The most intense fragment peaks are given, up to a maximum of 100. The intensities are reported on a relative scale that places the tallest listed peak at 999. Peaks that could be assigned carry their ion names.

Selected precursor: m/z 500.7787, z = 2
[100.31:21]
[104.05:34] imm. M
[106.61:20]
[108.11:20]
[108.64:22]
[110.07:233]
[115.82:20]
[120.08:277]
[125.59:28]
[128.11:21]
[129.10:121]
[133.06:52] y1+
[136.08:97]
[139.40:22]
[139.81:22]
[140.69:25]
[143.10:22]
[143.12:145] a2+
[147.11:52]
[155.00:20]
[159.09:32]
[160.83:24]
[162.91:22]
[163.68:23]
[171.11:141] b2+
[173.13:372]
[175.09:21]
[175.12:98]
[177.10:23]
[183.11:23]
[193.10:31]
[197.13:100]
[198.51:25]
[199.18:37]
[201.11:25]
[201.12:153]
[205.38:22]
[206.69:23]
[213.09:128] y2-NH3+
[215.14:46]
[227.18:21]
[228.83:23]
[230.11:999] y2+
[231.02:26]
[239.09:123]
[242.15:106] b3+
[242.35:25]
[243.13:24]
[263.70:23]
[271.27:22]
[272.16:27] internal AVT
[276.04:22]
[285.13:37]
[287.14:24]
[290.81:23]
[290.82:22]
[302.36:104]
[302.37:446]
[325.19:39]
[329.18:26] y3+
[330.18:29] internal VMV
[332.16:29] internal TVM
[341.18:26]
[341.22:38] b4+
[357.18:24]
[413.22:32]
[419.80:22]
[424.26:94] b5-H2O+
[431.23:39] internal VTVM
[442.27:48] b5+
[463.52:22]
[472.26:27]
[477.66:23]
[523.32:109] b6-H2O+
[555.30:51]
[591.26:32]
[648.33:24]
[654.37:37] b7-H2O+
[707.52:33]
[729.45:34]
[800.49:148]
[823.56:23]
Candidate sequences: {"VAAVTVMVPN": "99%"}
Formula: C44H77N11O13S
Error: +0.5 ppm
Bond coverage: 7 of 9
Observed mass: 999.543 Da
Specificity: one end was not made by the enzyme
Order taken from the database: V1-A2, V6-M7

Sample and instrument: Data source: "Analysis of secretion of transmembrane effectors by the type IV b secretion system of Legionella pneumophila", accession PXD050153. Taxonomy: Legionella pneumophila. The digesting enzyme was trypsin. Measured on Q Exactive (HCD).